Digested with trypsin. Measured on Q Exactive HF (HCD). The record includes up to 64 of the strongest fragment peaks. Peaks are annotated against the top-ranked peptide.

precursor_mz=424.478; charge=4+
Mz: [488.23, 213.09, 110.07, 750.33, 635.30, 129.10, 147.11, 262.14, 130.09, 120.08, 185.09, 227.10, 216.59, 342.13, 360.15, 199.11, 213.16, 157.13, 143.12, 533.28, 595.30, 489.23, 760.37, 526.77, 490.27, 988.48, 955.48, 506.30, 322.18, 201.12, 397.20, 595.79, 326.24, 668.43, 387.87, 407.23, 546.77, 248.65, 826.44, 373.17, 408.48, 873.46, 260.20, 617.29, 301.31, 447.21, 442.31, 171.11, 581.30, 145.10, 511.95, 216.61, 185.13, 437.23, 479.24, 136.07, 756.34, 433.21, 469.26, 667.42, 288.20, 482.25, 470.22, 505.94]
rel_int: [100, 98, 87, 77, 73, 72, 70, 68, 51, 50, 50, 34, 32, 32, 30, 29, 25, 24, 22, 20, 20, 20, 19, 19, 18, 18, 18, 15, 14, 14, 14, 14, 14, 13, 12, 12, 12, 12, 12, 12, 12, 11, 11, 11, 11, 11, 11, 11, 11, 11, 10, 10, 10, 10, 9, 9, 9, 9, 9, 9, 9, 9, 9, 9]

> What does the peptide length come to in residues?
15 residues.

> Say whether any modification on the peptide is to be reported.
Yes, modified as follows: oxidation on M13.

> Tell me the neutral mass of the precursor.
The expression (m/z − 1.00728) × 4 evaluates to 1693.883 Da.

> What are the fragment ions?
147.11 → y1
260.20 → y2
407.23 → y3
506.30 → y4
322.18 → y5^2+
490.27 → y13^3+
533.28 → y14^3+
227.10 → b2
248.65 → b4^2+
469.26 → b9^2+
526.77 → b10^2+
595.30 → b11^2+
397.20 → b11^3+
479.24 → b13^3+
129.10 → y1-H2O
130.09 → y1-NH3
442.31 → y4-CH4SO
199.11 → a2
408.48 → parent-CH4SO^4+
110.07 → H immonium

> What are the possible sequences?
* PEIRLPSGSDHVM[Oxidation]LK [firm]

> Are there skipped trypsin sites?
The missed-cleavage count is 1, with no cut after R4.

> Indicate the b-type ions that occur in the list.
b2, b4, b9, b10, b11 and b13.

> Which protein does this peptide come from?
Neural cell adhesion molecule 1 (Ncam1, P13595), residues 648 to 662.

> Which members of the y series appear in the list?
y1, y2, y3, y4, y5, y13 and y14.